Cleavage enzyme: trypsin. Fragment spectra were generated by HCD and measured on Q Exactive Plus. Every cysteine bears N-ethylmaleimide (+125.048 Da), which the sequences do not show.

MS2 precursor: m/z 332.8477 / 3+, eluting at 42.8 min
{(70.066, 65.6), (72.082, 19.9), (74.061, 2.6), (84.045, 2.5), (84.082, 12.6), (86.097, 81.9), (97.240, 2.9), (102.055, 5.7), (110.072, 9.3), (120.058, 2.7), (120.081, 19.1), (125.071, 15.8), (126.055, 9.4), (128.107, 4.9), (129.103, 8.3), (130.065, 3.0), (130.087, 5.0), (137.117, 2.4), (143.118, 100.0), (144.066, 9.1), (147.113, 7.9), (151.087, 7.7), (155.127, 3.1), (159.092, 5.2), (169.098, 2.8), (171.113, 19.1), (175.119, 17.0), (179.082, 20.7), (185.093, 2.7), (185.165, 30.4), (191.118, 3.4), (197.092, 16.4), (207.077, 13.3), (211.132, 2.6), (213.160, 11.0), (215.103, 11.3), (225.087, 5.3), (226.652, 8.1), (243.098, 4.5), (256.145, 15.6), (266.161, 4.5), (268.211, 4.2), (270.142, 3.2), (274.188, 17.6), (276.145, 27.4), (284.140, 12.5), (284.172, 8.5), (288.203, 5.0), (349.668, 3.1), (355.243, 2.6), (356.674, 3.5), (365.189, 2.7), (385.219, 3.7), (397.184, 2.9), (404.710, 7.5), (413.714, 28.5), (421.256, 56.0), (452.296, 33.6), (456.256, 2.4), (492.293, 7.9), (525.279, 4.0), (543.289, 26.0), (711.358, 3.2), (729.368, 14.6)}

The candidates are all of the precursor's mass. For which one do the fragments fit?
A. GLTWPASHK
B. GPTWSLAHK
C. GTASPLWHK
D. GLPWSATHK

D, GLPWSATHK.

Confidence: very high
Interpreted peaks: 147.113 y(1) | 74.061 y(1)++ | 284.172 y(2) | 385.219 y(3) | 456.256 y(4) | 543.289 y(5) | 729.368 y(6) | 365.189 y(6)++ | 413.714 y(7)++ | 276.145 y(7)+++ | 171.113 b(2) | 129.103 y(1)-H2O | 130.087 y(1)-NH3 | 266.161 y(2)-H2O | 525.279 y(5)-H2O | 711.358 y(6)-H2O | 356.674 y(6)-NH3++ | 404.710 y(7)-H2O++ | 143.118 a(2) | 256.145 internal PW-CO | 284.140 internal PW | 397.184 internal SATH | 70.066 immonium P | 84.082 immonium K-NH3 | 86.097 immonium L/I | 110.072 immonium H | 159.092 immonium W